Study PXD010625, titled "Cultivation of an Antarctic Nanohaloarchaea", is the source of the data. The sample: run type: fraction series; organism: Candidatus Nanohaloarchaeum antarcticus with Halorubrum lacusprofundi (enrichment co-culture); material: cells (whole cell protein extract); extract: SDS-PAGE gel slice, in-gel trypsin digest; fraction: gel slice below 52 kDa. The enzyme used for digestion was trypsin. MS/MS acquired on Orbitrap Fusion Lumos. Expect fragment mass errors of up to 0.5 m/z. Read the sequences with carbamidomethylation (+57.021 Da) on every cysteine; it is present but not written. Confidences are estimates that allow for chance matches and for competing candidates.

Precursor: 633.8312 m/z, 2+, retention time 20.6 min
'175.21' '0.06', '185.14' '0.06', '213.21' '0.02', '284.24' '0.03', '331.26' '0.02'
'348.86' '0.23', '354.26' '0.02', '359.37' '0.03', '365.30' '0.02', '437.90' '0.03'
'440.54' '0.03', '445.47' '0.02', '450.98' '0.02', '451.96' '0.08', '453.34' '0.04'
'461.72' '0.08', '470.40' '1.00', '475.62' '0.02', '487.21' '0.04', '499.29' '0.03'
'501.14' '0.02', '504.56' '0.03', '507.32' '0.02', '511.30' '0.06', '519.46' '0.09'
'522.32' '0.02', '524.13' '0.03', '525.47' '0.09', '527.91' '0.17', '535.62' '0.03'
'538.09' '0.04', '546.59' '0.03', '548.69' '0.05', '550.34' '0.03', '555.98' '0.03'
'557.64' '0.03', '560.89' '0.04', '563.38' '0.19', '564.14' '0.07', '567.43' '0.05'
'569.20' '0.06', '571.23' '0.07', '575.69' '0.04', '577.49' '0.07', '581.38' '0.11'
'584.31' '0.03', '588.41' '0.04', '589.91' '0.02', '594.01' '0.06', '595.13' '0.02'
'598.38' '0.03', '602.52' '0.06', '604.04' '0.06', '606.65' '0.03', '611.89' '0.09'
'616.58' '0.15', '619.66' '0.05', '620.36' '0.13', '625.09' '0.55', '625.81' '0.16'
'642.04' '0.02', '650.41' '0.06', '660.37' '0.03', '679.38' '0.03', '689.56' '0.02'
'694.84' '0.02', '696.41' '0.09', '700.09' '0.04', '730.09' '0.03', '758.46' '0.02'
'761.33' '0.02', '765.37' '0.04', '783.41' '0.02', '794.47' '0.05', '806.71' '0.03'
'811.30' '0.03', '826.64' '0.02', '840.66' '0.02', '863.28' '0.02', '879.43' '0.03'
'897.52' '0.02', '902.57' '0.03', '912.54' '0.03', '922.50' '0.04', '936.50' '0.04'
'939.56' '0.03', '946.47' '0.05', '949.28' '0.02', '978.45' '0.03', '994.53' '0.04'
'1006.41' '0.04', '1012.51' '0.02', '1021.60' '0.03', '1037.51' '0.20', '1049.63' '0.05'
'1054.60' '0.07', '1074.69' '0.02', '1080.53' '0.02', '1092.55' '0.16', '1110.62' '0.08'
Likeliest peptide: IVDGADEVHRR (0.70); or LVDGADEVHRR (0.25)
Mass alone cannot separate the I and L versions.
Fragment matches under the best match: 470.40 (y8++), 625.09 (precursor-H2O++), 348.86 (y5++), 1037.51 (y9-NH3), 527.91 (y9++), 625.81 (precursor-NH3++), 1092.55 (b10), 696.41 (y5), 571.23 (b6), 1054.60 (y9), 175.21 (y1), 185.14 (a2), 567.43 (y4), 936.50 (b9), 922.50 (y8-NH3), 939.56 (y8), 550.34 (y4-NH3), 679.38 (y5-NH3), 331.26 (y2), 213.21 (b2)